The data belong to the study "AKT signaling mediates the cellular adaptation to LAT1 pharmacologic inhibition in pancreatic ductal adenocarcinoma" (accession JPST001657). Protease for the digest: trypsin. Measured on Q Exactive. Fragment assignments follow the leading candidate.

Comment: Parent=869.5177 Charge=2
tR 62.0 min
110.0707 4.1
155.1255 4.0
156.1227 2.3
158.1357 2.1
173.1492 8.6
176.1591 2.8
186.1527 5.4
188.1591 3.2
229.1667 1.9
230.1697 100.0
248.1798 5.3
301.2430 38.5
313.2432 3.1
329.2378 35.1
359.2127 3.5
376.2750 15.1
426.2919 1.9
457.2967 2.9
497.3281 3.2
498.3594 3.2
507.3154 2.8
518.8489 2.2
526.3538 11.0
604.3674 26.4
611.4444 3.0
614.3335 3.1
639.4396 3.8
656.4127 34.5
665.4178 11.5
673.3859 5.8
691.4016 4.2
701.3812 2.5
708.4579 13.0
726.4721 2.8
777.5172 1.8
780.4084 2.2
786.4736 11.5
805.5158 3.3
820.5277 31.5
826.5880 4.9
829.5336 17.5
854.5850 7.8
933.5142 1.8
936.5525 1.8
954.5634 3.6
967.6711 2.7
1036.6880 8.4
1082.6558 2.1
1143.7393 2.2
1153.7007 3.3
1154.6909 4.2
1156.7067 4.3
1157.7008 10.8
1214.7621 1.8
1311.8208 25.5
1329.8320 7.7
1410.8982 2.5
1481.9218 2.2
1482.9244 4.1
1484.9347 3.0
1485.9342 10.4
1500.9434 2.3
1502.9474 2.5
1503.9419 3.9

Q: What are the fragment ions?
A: y1 (376.28) | y2 (507.32) | y3 (604.37) | b1 (329.24) | b2 (426.29) | b3 (497.33) | b4 (854.59) | b5 (967.67) | y4-H3PO4 (673.39) | y5-H3PO4 (786.47) | y6-H3PO4 (1143.74) | y7-H3PO4 (1214.76) | y8-H3PO4 (1311.82) | y8-H3PO4^2+ (656.41) | b6-H3PO4 (1036.69) | b6-H3PO4^2+ (518.85) | a1 (301.24) | a4 (826.59) | precursor-H3PO4^2+ (820.53) | int PAK(tmt) (526.35) | int PAK(tmt)L (639.44) | cleaved tag (230.17)

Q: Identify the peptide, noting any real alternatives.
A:
- (tmt)-VPAK(tmt)LS(ph)PMK(tmt) (99%)

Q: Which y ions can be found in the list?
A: y1, y2 and y3.